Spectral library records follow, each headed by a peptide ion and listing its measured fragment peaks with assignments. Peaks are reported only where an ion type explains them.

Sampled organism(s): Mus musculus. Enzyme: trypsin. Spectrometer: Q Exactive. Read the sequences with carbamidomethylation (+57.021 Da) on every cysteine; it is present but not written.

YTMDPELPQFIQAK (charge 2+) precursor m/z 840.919
136.08  20 "immonium Y"
199.11  4 "internal PE-CO"
218.15  5 "y(2)+"
226.12  14 "internal PQ"
227.10  32 "internal PE"
237.12  41 "a(2)+"
243.13  4 "internal EL"
247.11  18 "b(2)-H2O+"
265.12  38 "b(2)+"
328.20  4 "y(3)-H2O+"
329.18  5 "y(3)-NH3+"
340.19  19 "internal PEL"
342.13  5 "internal DPE"
346.21  7 "y(3)+"
348.12  7 "internal TMD"
373.19  20 "internal PQF"
378.15  14 "b(3)-H2O+"
459.29  10 "y(4)+"
486.27  21 "internal LPQF"
511.19  15 "b(4)+"
585.83  8 "y(10)++"
606.36  13 "y(5)+"
614.33  12 "internal PQFIQ"
685.37  6 "internal PQFIQA"
712.37  6 "internal PELPQF"
814.45  6 "y(7)-NH3+"
831.47  100 "y(7)+"
944.56  14 "y(8)+"
1170.65  55 "y(10)+"
1285.68  20 "y(11)+"
Posterior probability: 99%

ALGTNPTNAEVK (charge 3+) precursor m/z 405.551
130.09  18 "y(1)-NH3+"
147.11  23 "y(1)+"
157.13  100 "a(2)+"
171.11  23 "internal LG"
185.13  33 "b(2)+"
186.09  28 "internal NA"
246.18  71 "y(2)+"
315.13  26 "internal NAE"
379.71  32 "y(7)++"
560.30  33 "y(5)+"
661.35  28 "y(6)+"
740.40  27 "y(7)-H2O+"
758.41  20 "y(7)+"
Posterior probability: 99%

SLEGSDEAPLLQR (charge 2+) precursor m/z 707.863
173.13  100 "a(2)+"
175.12  13 "y(1)+"
201.12  22 "b(2)+"
626.40  100 "y(5)+"
697.44  58 "y(6)+"
941.51  43 "y(8)+"
1085.56  81 "y(10)+"
1196.59  17 "y(11)-H2O+"
1214.60  18 "y(11)+"
Posterior probability: 99%

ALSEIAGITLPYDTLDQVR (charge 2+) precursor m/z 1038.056
157.13  7 "a(2)+"
175.12  8 "y(1)+"
185.13  9 "b(2)+"
187.14  7 "internal IT-CO"
197.13  3 "internal IT-H2O"
215.14  4 "internal IT"
217.08  10 "internal SE"
254.15  7 "b(3)-H2O+"
272.16  3 "b(3)+"
312.15  8 "internal LSE-H2O"
330.16  15 "internal LSE"
383.19  20 "b(4)-H2O+"
401.20  16 "b(4)+"
402.25  27 "y(3)+"
514.29  6 "b(5)+"
624.33  12 "b(7)-H2O+"
642.34  12 "b(7)+"
731.40  35 "y(6)+"
838.47  9 "b(9)-H2O+"
1106.55  100 "y(9)+"
1219.63  28 "y(10)+"
1320.68  65 "y(11)+"
1433.76  10 "y(12)+"
1490.78  39 "y(13)+"
1561.82  30 "y(14)+"
Posterior probability: 99%